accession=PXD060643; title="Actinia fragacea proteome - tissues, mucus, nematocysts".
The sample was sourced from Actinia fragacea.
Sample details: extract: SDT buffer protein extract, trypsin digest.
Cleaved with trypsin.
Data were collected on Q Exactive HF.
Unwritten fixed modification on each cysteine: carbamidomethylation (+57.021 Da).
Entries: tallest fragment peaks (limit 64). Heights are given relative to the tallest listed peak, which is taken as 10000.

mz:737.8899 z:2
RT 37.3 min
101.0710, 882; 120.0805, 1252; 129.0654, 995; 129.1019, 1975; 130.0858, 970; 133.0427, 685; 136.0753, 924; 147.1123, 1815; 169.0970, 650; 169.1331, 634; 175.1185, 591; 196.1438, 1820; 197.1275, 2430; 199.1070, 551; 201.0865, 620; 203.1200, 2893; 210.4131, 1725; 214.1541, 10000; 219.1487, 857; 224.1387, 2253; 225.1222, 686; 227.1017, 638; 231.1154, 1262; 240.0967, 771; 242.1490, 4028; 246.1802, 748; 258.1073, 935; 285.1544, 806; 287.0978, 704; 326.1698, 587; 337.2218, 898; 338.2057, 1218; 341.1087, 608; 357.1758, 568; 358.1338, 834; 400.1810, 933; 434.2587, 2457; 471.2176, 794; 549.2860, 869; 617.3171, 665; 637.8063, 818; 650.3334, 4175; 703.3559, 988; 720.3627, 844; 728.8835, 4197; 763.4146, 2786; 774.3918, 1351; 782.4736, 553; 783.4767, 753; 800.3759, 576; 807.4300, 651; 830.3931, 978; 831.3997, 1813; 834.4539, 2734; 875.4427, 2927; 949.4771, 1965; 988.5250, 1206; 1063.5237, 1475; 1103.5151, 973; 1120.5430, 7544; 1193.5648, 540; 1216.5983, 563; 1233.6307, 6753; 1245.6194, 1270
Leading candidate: QIIGNDAITDSTVK
Assignment confidence: low, 50%
Runners-up: QILGNDAITDSTVK - low, 50%
The I/L forms fit the peaks equally well.
Precursor neutral mass: 1473.765 Da
Peak assignments, assuming the first:
101.0710,a1
129.1019,y1-H2O
130.0858,y1-NH3
147.1123,y1
214.1541,a2
224.1387,b2-H2O
225.1222,b2-NH3
242.1490,b2
246.1802,y2
285.1544,int IGN
287.0978,int GND
337.2218,b3-H2O
338.2057,b3-NH3
358.1338,int GNDA
400.1810,int IGND
434.2587,y4
549.2860,y5
617.3171,y12 2+
650.3334,y6
728.8835,p-H2O 2+
763.4146,y7
807.4300,b8-H2O
834.4539,y8
949.4771,y9
1063.5237,y10
1103.5151,y11-NH3
1120.5430,y11
1216.5983,y12-NH3
1233.6307,y12